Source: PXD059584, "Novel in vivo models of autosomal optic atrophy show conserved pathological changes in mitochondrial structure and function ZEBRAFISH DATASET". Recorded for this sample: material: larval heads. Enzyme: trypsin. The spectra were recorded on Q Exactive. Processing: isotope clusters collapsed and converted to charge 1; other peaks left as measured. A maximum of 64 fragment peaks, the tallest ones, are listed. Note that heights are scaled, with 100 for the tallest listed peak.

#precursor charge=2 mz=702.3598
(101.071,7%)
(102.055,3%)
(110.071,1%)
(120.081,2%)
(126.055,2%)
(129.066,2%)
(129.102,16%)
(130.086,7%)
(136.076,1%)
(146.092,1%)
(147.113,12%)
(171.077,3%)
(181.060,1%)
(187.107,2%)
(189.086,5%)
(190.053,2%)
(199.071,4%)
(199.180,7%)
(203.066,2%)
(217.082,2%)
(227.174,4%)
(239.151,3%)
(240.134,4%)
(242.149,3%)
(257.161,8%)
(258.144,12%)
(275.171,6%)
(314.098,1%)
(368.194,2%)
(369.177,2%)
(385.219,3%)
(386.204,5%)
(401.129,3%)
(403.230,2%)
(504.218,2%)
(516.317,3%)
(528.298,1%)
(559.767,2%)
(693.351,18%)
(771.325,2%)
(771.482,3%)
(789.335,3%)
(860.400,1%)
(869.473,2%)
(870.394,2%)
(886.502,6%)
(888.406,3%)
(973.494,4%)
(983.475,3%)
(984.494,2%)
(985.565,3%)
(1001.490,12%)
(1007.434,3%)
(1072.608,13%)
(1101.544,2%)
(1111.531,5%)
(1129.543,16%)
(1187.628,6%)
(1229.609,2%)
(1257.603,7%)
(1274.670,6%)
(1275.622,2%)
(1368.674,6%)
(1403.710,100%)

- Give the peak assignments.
  Imm-Q = 101.07 | a1 = 102.06 | y1-H2O = 129.10 | y1-NH3 = 130.09 | y1 = 147.11 | internal-SV = 187.11 | a2 = 189.09 | b2-H2O = 199.07 | internal-SD = 203.07 | b2 = 217.08 | internal-LQ = 242.15 | y2-H2O = 257.16 | y2-NH3 = 258.14 | y2 = 275.17 | b3-H2O = 314.10 | y3-H2O = 385.22 | y3-NH3 = 386.20 | b4-H2O = 401.13 | y3 = 403.23 | y4 = 516.32 | y9-NH3++ = 528.30 | p-H2O++ = 693.35 | b7-H2O = 771.33 | y6 = 771.48 | b7 = 789.34 | y7-NH3 = 869.47 | b8-H2O = 870.39 | y7 = 886.50 | b8 = 888.41 | a9 = 973.49 | b9-H2O = 983.48 | y8 = 985.57 | b9 = 1001.49 | y9 = 1072.61 | a10 = 1101.54 | b10-H2O = 1111.53 | b10 = 1129.54 | y10 = 1187.63 | a11 = 1229.61 | b11 = 1257.60 | y11 = 1274.67 | p = 1403.71

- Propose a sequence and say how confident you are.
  {"ESDSVDRVLQQK": "confident"}

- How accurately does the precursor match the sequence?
  Using the theoretical m/z of 702.3599, one obtains an error of -0.1 ppm.

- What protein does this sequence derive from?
  Heterogeneous nuclear ribonucleoprotein A/B (hnrnpabb, Q6NYA1), residues 95 to 106.